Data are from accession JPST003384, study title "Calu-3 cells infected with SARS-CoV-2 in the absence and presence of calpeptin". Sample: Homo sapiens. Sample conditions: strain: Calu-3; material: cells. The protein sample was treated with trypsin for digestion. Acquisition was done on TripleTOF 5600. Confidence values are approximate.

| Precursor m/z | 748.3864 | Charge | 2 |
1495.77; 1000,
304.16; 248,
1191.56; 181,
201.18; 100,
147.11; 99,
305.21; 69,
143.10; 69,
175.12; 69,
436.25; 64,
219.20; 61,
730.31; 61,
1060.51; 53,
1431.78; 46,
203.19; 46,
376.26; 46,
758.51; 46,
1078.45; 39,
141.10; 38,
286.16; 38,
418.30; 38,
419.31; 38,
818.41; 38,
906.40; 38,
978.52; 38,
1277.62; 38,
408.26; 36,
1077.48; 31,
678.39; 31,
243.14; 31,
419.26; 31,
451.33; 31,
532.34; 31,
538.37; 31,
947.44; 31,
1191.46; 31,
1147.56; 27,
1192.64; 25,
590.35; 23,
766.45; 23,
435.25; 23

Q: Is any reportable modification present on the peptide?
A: Yes, it is modified: an iTRAQ 8-plex tag on the N-terminus.

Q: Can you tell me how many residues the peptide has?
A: 10 residues in total.

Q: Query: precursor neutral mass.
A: The value is 1494.758 Da, the product of (m/z − 1.00728) and 2.

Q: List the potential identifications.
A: (itraq8)-MIETAQVDER
ID confidence: very high, 99%

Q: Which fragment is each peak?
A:
mz,ion
175.12,y1
304.16,y2
818.41,y7
947.44,y8
1060.51,y9
436.25,b1
678.39,b3
978.52,b6
1192.64,b8
408.26,a1
1495.77,parent